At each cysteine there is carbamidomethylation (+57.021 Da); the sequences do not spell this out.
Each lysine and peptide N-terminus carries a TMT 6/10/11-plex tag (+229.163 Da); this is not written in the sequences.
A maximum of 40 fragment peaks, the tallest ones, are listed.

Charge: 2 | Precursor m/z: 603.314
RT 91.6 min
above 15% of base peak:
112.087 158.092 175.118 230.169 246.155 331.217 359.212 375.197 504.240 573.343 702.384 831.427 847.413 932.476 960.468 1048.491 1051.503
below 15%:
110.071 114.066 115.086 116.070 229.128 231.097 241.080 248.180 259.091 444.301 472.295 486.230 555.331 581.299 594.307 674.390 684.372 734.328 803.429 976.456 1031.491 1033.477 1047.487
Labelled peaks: 175.118 y(1); 246.155 y(2); 375.197 y(3); 504.240 y(4); 734.328 y(6); 847.413 y(7); 359.212 b(1); 472.295 b(2); 573.343 b(3); 702.384 b(4); 831.427 b(5); 960.468 b(6); 158.092 y(1)-NH3; 229.128 y(2)-NH3; 486.230 y(4)-H2O; 555.331 b(3)-H2O; 684.372 b(4)-H2O; 331.217 a(1); 444.301 a(2); 674.390 a(4); 803.429 a(5); 932.476 a(6); 594.307 parent-H2O^2; 231.097 int. TE; 241.080 int. EE-H2O; 259.091 int. EE; 112.087 immonium R-NH3; 230.169 tag ion
Candidates:
1) ELTEEEAR [confident]
Monoisotopic mass: 1204.6138 Da; Intensity explained: 83%; Backbone bonds with an ion: 7 of 7; Protein match: Outer dynein arm protein 1 (ODA1, A8JF70); Location: 374-381; Measured neutral mass: 1204.613 Da

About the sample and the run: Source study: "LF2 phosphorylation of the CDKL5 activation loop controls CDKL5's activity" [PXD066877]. Sample source (organism): Chlamydomonas reinhardtii. Sample conditions: method: TMT 6-plex, Q Exactive Plus. Proteins were digested with trypsin. Which fragmentation method? HCD.